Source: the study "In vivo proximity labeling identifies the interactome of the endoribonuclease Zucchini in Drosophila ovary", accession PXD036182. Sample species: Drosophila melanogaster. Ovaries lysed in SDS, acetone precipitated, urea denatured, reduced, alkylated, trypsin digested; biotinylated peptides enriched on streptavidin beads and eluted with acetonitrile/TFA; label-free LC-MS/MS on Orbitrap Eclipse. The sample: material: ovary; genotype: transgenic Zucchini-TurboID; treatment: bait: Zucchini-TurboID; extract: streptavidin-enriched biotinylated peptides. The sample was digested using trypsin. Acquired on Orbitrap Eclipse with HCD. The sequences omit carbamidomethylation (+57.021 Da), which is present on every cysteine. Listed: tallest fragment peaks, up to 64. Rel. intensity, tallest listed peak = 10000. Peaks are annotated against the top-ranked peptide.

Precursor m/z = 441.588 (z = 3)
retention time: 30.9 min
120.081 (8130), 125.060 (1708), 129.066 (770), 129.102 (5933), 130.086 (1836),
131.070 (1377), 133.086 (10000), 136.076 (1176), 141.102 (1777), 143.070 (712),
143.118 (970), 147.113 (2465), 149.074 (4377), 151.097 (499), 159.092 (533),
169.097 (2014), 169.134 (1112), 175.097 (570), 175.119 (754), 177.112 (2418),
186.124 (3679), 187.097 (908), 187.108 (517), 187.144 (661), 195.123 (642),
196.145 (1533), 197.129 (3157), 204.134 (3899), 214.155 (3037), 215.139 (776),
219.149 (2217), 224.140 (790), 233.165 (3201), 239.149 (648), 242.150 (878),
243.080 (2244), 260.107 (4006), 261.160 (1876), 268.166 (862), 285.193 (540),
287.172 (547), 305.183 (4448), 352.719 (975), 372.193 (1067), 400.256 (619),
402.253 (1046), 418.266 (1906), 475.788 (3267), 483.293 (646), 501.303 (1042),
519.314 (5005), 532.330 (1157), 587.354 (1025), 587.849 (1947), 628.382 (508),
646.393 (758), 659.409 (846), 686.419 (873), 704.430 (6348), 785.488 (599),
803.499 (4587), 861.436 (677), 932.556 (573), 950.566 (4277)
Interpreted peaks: {"120.081": "immonium F", "129.102": "y_1-H2O", "130.086": "y_1-NH3", "147.113": "y_1", "243.080": "b_2-NH3", "260.107": "b_2", "475.788": "y_8 2+", "532.330": "y_9 2+", "932.556": "y_8-H2O", "950.566": "y_8"}
Call: QMIKSVVDKFK (90%)
Modifications: none; Formula: C60H103N15O16S; Monoisotopic mass: 1321.7428 Da; Bond coverage: 3 of 10; Taxon: Drosophila melanogaster; Residues the ladder does not order: Q1-M2, K4-F10